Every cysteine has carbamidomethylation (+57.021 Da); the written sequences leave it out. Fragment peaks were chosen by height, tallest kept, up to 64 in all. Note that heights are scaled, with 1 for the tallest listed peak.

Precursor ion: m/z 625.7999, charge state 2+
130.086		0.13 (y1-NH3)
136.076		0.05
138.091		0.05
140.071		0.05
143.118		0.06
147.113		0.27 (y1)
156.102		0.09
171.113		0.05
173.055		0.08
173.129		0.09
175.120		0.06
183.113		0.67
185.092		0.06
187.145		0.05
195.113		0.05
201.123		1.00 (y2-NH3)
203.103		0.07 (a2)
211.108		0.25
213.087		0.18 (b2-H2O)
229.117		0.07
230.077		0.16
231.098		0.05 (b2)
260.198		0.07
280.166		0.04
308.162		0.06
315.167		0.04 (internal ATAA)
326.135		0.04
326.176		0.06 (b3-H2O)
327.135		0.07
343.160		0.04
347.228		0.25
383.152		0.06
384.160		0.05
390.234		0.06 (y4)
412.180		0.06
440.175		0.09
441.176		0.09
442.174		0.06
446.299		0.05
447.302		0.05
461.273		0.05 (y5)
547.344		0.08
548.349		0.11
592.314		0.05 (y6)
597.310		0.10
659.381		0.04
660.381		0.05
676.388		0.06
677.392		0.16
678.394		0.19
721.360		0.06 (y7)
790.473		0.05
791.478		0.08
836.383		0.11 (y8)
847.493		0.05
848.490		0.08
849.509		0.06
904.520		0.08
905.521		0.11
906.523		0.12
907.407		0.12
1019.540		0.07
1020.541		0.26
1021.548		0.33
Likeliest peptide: ETLADEMATAAK
Confidence: 0.99
Monoisotopic mass: 1249.5860 Da
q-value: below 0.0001
Source protein: Isoquinoline 1-oxidoreductase subunit beta (iorB, Q1LQU5)
Observed mass: 1249.585 Da

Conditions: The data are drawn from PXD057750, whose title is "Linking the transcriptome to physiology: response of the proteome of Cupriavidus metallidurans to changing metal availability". Taxon: Cupriavidus metallidurans CH34. The protease here was trypsin. Measured on Orbitrap Exploris 480 (HCD).